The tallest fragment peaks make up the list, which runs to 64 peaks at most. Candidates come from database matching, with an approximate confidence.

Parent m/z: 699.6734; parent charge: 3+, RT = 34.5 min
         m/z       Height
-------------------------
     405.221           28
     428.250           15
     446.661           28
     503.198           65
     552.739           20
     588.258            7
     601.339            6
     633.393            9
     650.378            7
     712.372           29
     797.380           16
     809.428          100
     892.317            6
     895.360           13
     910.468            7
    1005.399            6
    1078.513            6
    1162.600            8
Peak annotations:
- y7, 712.372
- y8 +P, 809.428
- y8^2, 405.221
- b7, 892.317
- b7^2, 446.661
- b8 +L, 1005.399
- b8^2, 503.198
- b9^2 +V, 552.739
- b10^2 +A, 588.258
- b15-NH3^2, 797.380
Matches:
1. RHS[Phospho]C[Carbamidomethyl]AEALVALPPGASPQR: strong, 90%
Modifications: phosphorylation on S3 and carbamidomethylation on C4
Bond coverage: 6 of 18
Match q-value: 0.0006
Protein: Nuclear factor of activated T-cells, cytoplasmic 2 (NFATC2, Q13469)
Position in protein: 253-271
Species: Homo sapiens
Observed mass: 2095.998 Da
Residues the ladder does not order: R1-A7, P13-R19

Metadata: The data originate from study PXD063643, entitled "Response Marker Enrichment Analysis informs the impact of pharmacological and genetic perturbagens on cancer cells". The biological material was derived from Homo sapiens. Sample conditions: strain: HL-60; material: acute myeloid leukaemia cell line cells; health: acute myeloid leukaemia; treatment: cytarabine; dose: 2 µM; time: 6 h; extract: phosphopeptide enrichment (TiO2). Proteins were subjected to digestion with trypsin. Mass spectrometer: Q Exactive.